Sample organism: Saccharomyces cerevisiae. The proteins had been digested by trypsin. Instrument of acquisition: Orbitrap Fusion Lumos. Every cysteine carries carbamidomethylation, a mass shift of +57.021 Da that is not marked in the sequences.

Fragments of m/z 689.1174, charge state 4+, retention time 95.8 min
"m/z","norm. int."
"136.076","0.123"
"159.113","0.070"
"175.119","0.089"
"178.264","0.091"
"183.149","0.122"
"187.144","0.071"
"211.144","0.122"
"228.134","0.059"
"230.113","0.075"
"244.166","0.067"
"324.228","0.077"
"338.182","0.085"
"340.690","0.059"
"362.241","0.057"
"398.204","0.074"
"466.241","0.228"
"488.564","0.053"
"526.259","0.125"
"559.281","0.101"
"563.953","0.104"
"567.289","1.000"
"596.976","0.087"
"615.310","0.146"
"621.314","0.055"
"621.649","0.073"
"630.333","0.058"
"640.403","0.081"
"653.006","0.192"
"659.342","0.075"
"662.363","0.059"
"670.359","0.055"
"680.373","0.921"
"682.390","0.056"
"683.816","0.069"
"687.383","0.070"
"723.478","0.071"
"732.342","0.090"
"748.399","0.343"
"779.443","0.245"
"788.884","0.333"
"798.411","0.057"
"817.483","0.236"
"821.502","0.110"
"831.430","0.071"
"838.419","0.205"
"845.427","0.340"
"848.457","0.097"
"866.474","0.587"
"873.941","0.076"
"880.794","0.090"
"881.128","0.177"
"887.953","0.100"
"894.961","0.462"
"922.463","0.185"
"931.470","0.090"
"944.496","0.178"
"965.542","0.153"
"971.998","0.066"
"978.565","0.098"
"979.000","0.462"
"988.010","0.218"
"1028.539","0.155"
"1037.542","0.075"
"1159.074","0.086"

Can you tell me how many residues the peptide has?
Number of residues: 23.

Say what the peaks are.
mz,ion
567.289,y4
680.373,y5
866.474,y7
979.000,b17-H2O++
894.961,b15++
845.427,b14++
788.884,b13++
779.443,y6
466.241,y3
988.010,b17++
944.496,b16++
881.128,y22+++ iso1
1028.539,b18-H2O++
965.542,y8
526.259,b13+++
136.076,imm Y
211.144,b2
183.149,a2
563.953,b14+++
880.794,y22+++
175.119,y1
596.976,b15+++
1159.074,y19++
338.182,y2
324.228,b3
230.113,int TQ
1037.542,b18++
340.690,y5++
662.363,y5-H2O

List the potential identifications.
* IPLIDQDEETHREIVVSVLTQYR: 99%

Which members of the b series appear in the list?
b2, b3, b13, b14, b15, b16, b17 and b18.